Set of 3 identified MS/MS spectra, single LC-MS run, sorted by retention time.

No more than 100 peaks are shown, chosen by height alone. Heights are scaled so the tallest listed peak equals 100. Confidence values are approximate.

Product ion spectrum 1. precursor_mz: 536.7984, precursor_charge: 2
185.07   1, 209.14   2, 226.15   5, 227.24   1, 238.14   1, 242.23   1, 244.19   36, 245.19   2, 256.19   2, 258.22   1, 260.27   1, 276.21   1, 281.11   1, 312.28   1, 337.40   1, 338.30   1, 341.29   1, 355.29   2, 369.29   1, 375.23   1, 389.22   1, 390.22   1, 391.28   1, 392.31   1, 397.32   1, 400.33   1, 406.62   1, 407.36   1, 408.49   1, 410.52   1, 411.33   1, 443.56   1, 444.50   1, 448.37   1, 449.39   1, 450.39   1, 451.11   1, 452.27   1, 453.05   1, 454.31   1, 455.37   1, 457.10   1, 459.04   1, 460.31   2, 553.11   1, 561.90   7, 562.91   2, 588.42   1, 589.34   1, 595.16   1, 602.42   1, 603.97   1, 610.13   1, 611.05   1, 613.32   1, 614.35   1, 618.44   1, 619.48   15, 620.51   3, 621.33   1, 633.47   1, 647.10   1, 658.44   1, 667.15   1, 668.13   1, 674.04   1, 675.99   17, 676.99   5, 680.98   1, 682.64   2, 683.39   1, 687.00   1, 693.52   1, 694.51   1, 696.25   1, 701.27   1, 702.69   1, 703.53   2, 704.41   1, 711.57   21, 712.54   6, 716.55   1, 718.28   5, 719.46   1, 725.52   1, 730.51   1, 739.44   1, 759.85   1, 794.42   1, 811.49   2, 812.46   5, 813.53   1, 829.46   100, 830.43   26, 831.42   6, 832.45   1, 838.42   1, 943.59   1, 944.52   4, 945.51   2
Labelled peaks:
  829.46 b7
  244.19 y2
  830.43 b7 13C
  226.15 y2-18
  812.46 b7-17
  718.28 y6
  944.52 y8
  811.49 b7-18
  945.51 y8 13C
  813.53 b7-17 13C
  719.46 y6 13C
Hits:
1) KLIEETDPK | very high, 99%
Mods: none | Stretches of unproven order: E4-D7, P8-K9

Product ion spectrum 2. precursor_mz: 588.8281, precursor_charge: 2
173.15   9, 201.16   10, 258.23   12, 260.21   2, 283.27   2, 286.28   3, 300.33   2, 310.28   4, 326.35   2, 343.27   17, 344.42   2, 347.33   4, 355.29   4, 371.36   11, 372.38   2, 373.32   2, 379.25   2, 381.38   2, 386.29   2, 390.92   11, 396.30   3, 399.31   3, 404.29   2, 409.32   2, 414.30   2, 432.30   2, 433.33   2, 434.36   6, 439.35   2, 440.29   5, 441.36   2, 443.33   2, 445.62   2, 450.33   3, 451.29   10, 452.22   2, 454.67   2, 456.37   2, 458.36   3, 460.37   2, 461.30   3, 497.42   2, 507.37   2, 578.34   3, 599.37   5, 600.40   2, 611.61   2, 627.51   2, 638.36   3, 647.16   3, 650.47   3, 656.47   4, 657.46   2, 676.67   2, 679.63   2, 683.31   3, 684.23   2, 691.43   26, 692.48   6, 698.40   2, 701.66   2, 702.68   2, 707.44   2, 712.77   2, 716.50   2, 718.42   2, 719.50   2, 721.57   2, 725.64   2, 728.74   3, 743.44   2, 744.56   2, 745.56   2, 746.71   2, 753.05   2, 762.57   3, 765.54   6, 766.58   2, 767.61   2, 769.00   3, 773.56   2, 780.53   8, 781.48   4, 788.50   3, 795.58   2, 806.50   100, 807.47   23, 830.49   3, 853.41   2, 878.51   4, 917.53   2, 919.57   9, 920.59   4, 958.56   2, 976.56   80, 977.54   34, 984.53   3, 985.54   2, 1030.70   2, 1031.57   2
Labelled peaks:
  806.50 y8
  976.56 y10
  977.54 y10 13C
  691.43 y7
  807.47 y8 13C
  343.27 a4
  258.23 b3
  371.36 b4
  451.29 y9-18^2
  201.16 b2
  919.57 y9
  173.15 a2
  692.48 y7 13C
  434.36 y4
  599.37 b6
  656.47 b7
  347.33 y3
  920.59 y9 13C
  458.36 a5
  788.50 y8-18
  830.49 b9
  578.34 y6
  638.36 b7-18
  743.44 b8
  460.37 y9^2
  260.21 y2
  372.38 b4 13C
  600.40 b6 13C
  657.46 b7 13C
Hits:
1) SLGIDIGSSSIK | very high, 99%
Mods: none | Stretches of unproven order: S1-L2, I11-K12

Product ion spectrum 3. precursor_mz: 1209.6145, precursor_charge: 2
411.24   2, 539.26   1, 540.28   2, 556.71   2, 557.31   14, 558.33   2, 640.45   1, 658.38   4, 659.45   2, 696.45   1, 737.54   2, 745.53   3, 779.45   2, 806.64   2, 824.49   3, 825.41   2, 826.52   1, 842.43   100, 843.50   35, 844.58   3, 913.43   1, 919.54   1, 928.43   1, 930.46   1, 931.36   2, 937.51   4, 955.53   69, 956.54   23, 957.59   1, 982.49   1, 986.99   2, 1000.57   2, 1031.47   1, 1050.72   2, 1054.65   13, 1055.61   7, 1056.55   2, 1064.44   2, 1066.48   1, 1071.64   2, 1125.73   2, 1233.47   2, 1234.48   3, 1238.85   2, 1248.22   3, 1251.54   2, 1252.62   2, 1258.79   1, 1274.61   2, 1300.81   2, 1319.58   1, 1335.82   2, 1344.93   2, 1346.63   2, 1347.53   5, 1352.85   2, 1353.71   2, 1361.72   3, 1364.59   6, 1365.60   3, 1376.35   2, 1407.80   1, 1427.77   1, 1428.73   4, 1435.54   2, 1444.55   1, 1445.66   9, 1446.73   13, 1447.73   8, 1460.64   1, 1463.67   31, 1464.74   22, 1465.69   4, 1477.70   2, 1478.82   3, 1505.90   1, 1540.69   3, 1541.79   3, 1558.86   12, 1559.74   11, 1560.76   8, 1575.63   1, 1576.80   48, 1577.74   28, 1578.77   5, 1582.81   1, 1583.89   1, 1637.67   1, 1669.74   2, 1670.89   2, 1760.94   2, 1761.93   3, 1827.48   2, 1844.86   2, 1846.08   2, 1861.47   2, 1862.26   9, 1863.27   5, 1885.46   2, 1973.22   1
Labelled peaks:
  842.43 y8
  955.53 y9
  1576.80 b15
  843.50 y8 13C
  1463.67 b14
  1577.74 b15 13C
  956.54 y9 13C
  1464.74 b14 13C
  557.31 y5
  1054.65 y10
  1446.73 b14-17
  1558.86 b15-18
  1445.66 b14-18
  1447.73 b14-17 13C
  1055.61 y10 13C
  1364.59 b13
  1347.53 b13-17
  937.51 y9-18
  658.38 y6
  1365.60 b13 13C
  824.49 y8-18
  745.53 y7
  1234.48 b12-17
  1251.54 b12
  1346.63 b13-18
  1844.86 b18-17
  1352.85 y13
  1233.47 b12-18
  1760.94 b17
  558.33 y5 13C
  1669.74 y16
  659.45 y6 13C
  1670.89 y16 13C
  1353.71 y13 13C
Hits:
1) YLAVSSQSDDNALVLPSTPGQQK | very high, 99%
Mods: none | Stretches of unproven order: Y1-Q7, S8-D10, N11-A12, P19-K23

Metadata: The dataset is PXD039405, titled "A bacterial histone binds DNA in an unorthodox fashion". Conditions of this sample: organism: Bdellovibrio bacteriovorus; material: cells; extract: sucrose gradient top fraction (soluble cytosolic proteins); method: LTQ Orbitrap Velos, CID, 120 min stepped gradient. Proteolytic enzyme: trypsin. Ions fragmented via CID. Fragment masses are of low resolution, good to about 0.5 m/z.